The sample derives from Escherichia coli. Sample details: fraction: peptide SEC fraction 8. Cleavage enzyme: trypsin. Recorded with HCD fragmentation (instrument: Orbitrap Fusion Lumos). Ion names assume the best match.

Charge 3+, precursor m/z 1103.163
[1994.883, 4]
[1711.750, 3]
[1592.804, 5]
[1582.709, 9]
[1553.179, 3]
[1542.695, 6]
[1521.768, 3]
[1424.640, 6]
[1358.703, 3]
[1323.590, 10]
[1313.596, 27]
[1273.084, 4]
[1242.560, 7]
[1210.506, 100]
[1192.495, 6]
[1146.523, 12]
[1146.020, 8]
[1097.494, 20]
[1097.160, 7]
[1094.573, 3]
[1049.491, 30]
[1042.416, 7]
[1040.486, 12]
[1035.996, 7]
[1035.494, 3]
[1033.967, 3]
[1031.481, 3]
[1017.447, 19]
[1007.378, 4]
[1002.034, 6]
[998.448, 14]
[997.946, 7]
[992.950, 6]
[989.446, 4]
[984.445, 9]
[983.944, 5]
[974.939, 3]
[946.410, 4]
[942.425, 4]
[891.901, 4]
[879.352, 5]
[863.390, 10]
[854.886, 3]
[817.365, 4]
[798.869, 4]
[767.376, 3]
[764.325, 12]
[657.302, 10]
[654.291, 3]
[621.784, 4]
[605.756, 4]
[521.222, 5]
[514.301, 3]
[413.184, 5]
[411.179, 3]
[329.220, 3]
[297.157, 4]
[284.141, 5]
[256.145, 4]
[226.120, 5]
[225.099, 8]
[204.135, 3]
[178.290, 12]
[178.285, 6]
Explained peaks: 204.135 -> y2, 225.099 -> b2, 226.120 -> int. PQ, 256.145 -> int. PW-CO, 284.141 -> int. PW, 297.157 -> int. APQ, 411.179 -> b3, 413.184 -> int. PWE, 521.222 -> y5, 605.756 -> y11²⁺, 621.784 -> b10²⁺, 657.302 -> b11²⁺, 764.325 -> y7, 798.869 -> b13²⁺, 817.365 -> b6, 863.390 -> b14²⁺, 879.352 -> y8, 891.901 -> b15²⁺, 942.425 -> b16²⁺, 946.410 -> b7, 983.944 -> b17-H2O²⁺, 984.445 -> b17-H2O²⁺ isotope, 989.446 -> a8, 992.950 -> b17²⁺, 997.946 -> y18²⁺, 998.448 -> y18²⁺ isotope, 1017.447 -> b8, 1040.486 -> b18-H2O²⁺, 1042.416 -> y9, 1049.491 -> b18²⁺, 1097.160 -> p-H2O³⁺, 1097.494 -> y20²⁺, 1146.020 -> y21²⁺, 1146.523 -> y21²⁺ isotope, 1192.495 -> y11-H2O, 1210.506 -> y11, 1242.560 -> b10, 1313.596 -> b11, 1323.590 -> y12, 1424.640 -> y13, 1582.709 -> y15, 1711.750 -> y16, 1994.883 -> y18
Proposed peptide: HSWYKDEAPQAPWEGTTIPAYDGWSDDGK
Confidence: 0.99
Not ruled out: -
Mods: none
Monoisotopic mass: 3306.4530 Da
Intensity explained: 83%
Backbone bonds with an ion: 19 of 28
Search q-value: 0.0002
Species: Escherichia coli
Measured neutral mass: 3306.467 Da